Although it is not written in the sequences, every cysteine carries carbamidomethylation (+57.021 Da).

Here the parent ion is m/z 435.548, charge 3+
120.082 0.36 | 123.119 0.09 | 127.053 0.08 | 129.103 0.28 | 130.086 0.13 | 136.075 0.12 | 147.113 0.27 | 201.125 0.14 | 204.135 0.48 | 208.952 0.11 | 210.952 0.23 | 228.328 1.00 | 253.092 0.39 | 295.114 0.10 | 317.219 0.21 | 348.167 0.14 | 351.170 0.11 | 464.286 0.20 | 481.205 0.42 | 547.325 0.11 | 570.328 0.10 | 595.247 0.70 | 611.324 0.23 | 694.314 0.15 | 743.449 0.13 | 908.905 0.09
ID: HDLDNVM[+15.9949]FIGK - 99%
Chemical formula: C57H89N15O18S
Matched intensity: 64%
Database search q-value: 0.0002
Protein match: Factor H binding protein-like C-terminal domain-containing protein (NCTC10529_01327, A0AAX2J5H2)
Position in protein: 336-346
Annotation: y1 (147.11), y2 (204.14), y3 (317.22), y4 (464.29), y5 (611.32), b2 (253.09), b4 (481.21), b5 (595.25), b6 (694.31), y1-H2O (129.10), y1-NH3 (130.09), y5-CH4SO (547.33), b3-H2O (348.17), immonium F (120.08)

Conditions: Species: Kingella kingae PYKK081. Experimental condition: strain: KK03; genotype: wild type; material: purified type IV pili; medium: chocolate agar. Digested with trypsin. Acquired on Orbitrap Exploris 480.